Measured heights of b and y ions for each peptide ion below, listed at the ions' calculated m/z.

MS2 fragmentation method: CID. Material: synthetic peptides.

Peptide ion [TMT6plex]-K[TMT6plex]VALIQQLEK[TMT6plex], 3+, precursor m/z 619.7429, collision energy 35
(294.218,0.04) <b1++>
(309.705,0.01) <y3++>
(343.752,0.10) <b2++>
(376.276,0.48) <y1>
(379.270,0.37) <b3++>
(435.812,0.79) <b4++>
(437.763,0.02) <y5++>
(492.355,0.68) <b5++>
(494.305,0.01) <y6++>
(505.318,0.68) <y2>
(556.384,1.00) <b6++>
(587.428,0.04) <b1>
(676.955,0.36) <b8++>
(686.497,0.03) <b2>
(741.476,0.36) <b9++>
(746.461,0.34) <y4>
(757.534,0.06) <b3>
(870.618,0.14) <b4>
(874.520,0.24) <y5>
(983.702,0.20) <b5>
(987.604,0.09) <y6>
(1100.688,0.03) <y7>
(1111.760,0.08) <b6>
(1171.725,0.01) <y8>

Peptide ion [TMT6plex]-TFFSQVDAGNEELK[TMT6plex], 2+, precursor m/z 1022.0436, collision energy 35
(331.218,0.05) <b1>
(376.276,0.13) <y1>
(478.286,0.12) <b2>
(489.360,0.14) <y2>
(618.402,0.12) <y3>
(625.355,0.16) <b3>
(712.387,0.11) <b4>
(747.445,0.06) <y4>
(840.445,0.30) <b5>
(861.488,0.07) <y5>
(918.509,0.25) <y6>
(939.514,0.27) <b6>
(989.547,1.00) <y7>
(1054.541,0.84) <b7>
(1104.573,0.38) <y8>
(1125.578,0.14) <b8>
(1182.599,0.06) <b9>
(1203.642,0.18) <y9>
(1296.642,0.06) <b10>
(1331.700,0.06) <y10>
(1418.732,0.19) <y11>
(1425.685,0.08) <b11>
(1554.727,0.10) <b12>
(1565.801,0.11) <y12>
(1667.811,0.08) <b13>
(1712.869,0.07) <y13>

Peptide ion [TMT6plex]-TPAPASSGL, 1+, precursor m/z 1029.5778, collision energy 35
(331.218,0.12) <b1>
(363.187,0.02) <y4>
(499.308,0.42) <b3>
(531.277,0.84) <y6>
(596.361,0.01) <b4>
(602.314,0.04) <y7>
(667.398,0.20) <b5>
(699.367,1.00) <y8>
(754.430,0.21) <b6>
(841.462,0.25) <b7>
(898.483,0.16) <b8>

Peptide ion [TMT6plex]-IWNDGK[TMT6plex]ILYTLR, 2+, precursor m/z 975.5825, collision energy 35
(343.254,0.11) <b1>
(389.251,0.03) <y3>
(529.334,0.07) <b2>
(552.314,0.05) <y4>
(586.845,0.03) <b6++>
(596.884,0.52) <y8++>
(643.377,0.09) <b3>
(654.398,0.03) <y9++>
(665.398,0.07) <y5>
(699.929,0.05) <b8++>
(711.419,0.02) <y10++>
(758.403,0.92) <b4>
(778.482,0.06) <y6>
(781.461,0.07) <b9++>
(804.459,0.19) <y11++>
(815.425,0.02) <b5>
(831.985,0.08) <b10++>
(888.527,0.10) <b11++>
(1135.740,0.01) <y7>
(1172.683,0.05) <b6>
(1192.761,1.00) <y8>
(1285.767,0.06) <b7>
(1307.788,0.07) <y9>
(1398.851,0.07) <b8>
(1421.831,0.12) <y10>
(1561.914,0.05) <b9>
(1607.911,0.23) <y11>
(1662.962,0.03) <b10>
(1776.046,0.10) <b11>

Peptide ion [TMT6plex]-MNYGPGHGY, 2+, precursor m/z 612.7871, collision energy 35
(361.211,0.02) <b1>
(376.162,0.11) <y3>
(433.183,0.02) <y4>
(475.254,0.07) <b2>
(493.739,1.00) <b7++>
(522.250,0.83) <b8++>
(530.236,0.14) <y5>
(587.257,0.07) <y6>
(638.317,0.11) <b3>
(695.338,0.33) <b4>
(750.321,0.03) <y7>
(792.391,0.04) <b5>
(849.413,0.47) <b6>
(864.363,0.02) <y8>
(986.472,0.02) <b7>

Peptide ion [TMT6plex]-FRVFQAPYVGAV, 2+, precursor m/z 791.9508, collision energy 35
(345.213,0.01) <y4>
(489.790,0.07) <b6++>
(533.340,0.02) <b2>
(538.316,0.17) <b7++>
(605.329,0.21) <y6>
(619.848,0.51) <b8++>
(632.408,0.02) <b3>
(669.382,0.73) <b9++>
(676.366,0.05) <y7>
(697.893,1.00) <b10++>
(733.411,0.87) <b11++>
(779.477,0.03) <b4>
(907.535,0.12) <b5>
(951.493,0.03) <y9>
(978.572,0.29) <b6>
(1206.663,0.01) <y11>
(1238.688,0.12) <b8>
(1337.757,0.05) <b9>
(1394.778,0.02) <b10>

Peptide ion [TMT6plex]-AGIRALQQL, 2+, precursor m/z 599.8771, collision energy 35
(260.160,0.02) <y2>
(301.207,0.06) <b1>
(314.211,0.05) <b4++>
(349.729,0.02) <b5++>
(358.229,0.05) <b2>
(388.219,0.01) <y3>
(406.271,0.06) <b6++>
(470.301,0.26) <b7++>
(471.313,0.10) <b3>
(534.330,1.00) <b8++>
(572.340,0.01) <y5>
(627.414,0.05) <b4>
(698.451,0.02) <b5>
(728.441,0.06) <y6>
(811.535,0.08) <b6>
(841.525,0.02) <y7>
(898.547,0.15) <y8>
(939.594,0.15) <b7>
(1067.652,0.01) <b8>